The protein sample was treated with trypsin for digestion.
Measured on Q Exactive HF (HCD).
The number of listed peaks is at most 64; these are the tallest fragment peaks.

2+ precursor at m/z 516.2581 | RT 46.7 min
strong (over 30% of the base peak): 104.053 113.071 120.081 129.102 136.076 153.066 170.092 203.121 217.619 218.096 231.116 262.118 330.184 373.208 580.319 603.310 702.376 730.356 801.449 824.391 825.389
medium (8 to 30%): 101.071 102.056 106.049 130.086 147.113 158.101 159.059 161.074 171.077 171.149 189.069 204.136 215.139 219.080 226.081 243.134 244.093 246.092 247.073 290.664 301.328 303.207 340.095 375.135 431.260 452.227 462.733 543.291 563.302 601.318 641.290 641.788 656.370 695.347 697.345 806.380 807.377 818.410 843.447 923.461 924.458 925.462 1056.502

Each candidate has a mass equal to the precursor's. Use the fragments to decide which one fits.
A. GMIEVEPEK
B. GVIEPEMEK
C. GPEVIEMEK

Answer: A
Matches among the b and y ions: 6 for A, 1 for B and 1 for C.

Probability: 99%
Explained peaks: 102.056 is Imm-E; 104.053 is Imm-M; 129.102 is y1-H2O; 130.086 is y1-NH3; 147.113 is y1; 161.074 is a2; 189.069 is b2; 373.208 is y3; 601.318 is y5; 641.290 is b6-H2O; 730.356 is y6; 843.447 is y7
Another precursor seems to contribute: NMQDMVEDYRNK [z=3] - 246.092 is b2; 580.319 is y4; 695.347 is y5; 824.391 is y6; 923.461 is y7